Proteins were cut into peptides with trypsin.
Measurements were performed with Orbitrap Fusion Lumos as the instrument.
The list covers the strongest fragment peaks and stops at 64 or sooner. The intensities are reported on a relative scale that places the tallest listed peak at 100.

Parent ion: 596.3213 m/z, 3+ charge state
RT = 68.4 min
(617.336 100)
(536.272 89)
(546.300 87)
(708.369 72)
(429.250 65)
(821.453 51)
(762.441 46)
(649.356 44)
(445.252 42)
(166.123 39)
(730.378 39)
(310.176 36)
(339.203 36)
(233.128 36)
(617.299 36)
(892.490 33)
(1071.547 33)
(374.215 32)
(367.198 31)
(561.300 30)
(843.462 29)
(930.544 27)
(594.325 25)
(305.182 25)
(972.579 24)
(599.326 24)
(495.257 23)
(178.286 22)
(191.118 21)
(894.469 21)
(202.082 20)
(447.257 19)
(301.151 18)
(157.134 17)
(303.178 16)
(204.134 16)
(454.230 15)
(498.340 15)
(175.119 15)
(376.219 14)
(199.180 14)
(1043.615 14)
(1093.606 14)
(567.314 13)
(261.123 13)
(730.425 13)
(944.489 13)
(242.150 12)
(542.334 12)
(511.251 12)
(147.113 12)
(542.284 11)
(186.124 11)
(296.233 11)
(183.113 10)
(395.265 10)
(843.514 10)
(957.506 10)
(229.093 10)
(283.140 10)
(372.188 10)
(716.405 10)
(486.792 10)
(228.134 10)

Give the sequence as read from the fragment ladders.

Precursor neutral mass is 1785.942 Da (m/z 596.3213, charge state 3+).

Starting from water plus a proton (19.018), the y series reads from the C-terminus:
y1 175.119: +156.101 = R
y ion 303.178: +128.059 = a mass that would fit Q, or A + G
y ion 374.215: +71.037 = A
y ion 445.252: +71.037 = A
y ion 546.300: +101.048 = T
y ion 617.336: +71.036 = A
y ion 716.405: +99.069 = V
y ion 944.489: +228.084 = a mass that would fit M + P, or N + N
What is left from the last y ion to MH+: 842.46 = residues not identified by this step

b ladder, read from the N-terminal end, beginning with a proton (1.007):
b2 261.123: +260.116 = a mass that would fit L/I + M(+15.99), or P + Y
b ion 617.299: +356.176 = residues not identified by this step
b ion 730.378: +113.079 = L/I
b ion 843.462: +113.084 = L/I
b ion 957.506: +114.044 = tentatively N, or G + G
b ion 1071.547: +114.041 = N

From these steps alone: {260.116}{356.176}LL{114.044}NVATAA{128.059}R. I and L are not distinguished.

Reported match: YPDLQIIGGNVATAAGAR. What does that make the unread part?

260.116 = YP (calculated 260.116)
356.176 = DLQ (calculated 356.170)
114.044 = GG (calculated 114.043)
128.059 = GA (calculated 128.059)
The peptide's calculated mass is 1785.937 Da.

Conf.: 0.99
Identified fragments: 175.119 y1; 228.134 int IGG; 229.093 int GGN; 233.128 a2; 261.123 b2; 301.151 int TAAG; 303.178 y3; 374.215 y4; 445.252 y5; 454.230 int PDLQ; 546.300 y6; 567.314 int PDLQI; 599.326 y7-H2O; 617.299 b5; 617.336 y7; 716.405 y8; 730.378 b6; 843.462 b7; 944.489 y11; 957.506 b9; 1071.547 b10